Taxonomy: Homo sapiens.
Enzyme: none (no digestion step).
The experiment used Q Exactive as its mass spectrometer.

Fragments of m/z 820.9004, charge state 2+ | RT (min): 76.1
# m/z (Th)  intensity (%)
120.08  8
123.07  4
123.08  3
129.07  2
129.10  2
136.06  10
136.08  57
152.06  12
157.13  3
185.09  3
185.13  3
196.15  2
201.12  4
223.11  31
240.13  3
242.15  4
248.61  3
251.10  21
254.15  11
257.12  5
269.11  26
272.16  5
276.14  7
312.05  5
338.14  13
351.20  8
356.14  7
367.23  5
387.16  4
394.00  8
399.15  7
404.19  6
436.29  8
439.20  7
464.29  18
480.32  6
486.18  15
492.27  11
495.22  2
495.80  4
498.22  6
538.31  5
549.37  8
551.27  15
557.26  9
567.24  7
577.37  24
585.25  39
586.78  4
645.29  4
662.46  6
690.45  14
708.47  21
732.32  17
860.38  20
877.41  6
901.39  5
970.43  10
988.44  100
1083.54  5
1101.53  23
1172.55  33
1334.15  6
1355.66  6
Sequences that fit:
#1 SPDDAVFQQIALSYS | secure, 99%
Mods: none | Theoretical neutral mass: 1639.7730 Da | Explained intensity: 63% | Bonds covered: 10 of 14 | Observed mass: 1639.786 Da | Order not fixed by the main ion series: S1-P2, D3-A5, Y14-S15
Labelled peaks: y2 +YS = 269.11; y3 +S = 356.14; b2 +SP = 185.09; b5 +DDA = 486.18; b6 +V = 585.25; b7 +F = 732.32; b8 +Q = 860.38; b9 +Q = 988.44; b10 +I = 1101.53; b11 +A = 1172.55; y2-H2O = 251.10; y3-H2O = 338.14; b6-H2O = 567.24; b9-H2O = 970.43; b13-NH3 = 1355.66; a6 = 557.26; internal IA-CO = 157.13; internal IA = 185.13; internal LS = 201.12; internal QI = 242.15; internal ALS-H2O = 254.15; internal QQ = 257.12; internal ALS = 272.16; internal FQ = 276.14; internal PDDA = 399.15; internal FQQ = 404.19; internal PDDAV = 498.22; internal PDDAVF = 645.29; F immonium = 120.08; Y immonium = 136.08